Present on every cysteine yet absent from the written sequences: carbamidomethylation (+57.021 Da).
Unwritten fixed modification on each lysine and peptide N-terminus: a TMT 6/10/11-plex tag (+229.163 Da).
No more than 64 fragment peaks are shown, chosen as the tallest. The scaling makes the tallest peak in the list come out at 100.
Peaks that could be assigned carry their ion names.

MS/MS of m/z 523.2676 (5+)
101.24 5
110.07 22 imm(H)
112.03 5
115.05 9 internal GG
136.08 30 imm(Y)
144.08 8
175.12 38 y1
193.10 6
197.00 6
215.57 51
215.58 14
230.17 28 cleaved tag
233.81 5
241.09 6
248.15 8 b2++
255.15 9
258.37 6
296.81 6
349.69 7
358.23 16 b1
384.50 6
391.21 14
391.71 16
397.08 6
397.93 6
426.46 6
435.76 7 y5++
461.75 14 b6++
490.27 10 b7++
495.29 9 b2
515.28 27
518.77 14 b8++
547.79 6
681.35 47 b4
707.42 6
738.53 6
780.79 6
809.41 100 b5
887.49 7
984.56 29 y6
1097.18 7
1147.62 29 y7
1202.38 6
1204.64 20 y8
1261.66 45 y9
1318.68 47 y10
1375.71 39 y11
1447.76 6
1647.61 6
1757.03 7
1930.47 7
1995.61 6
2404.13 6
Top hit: QHGEQLGGGGSGGGGYNNSKHR, 0.99
Mods: only the fixed ones
Theoretical neutral mass: 2611.3006 Da
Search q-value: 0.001
Measured neutral mass: 2611.302 Da
Order not shown by the fragments: G3-E4, G9-S11, N18-H21

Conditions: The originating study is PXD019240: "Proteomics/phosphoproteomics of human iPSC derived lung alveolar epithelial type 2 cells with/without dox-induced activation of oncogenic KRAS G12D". The analysed material came from Homo sapiens. Recorded for this sample: strain: iPSC line with NKX2-1 GFP and SFTPC tdTomato reporters; material: iPSC-derived alveolar epithelial type 2 cells; genotype: doxycycline-inducible KRAS G12D in AAVS1; extract: whole proteome; tmt mix: doxycycline vs vehicle. The protease used was trypsin. Spectra were acquired on Q Exactive HF-X. Peaks come from MaxQuant's processed lists, in which most multiply charged fragments are given as 1+.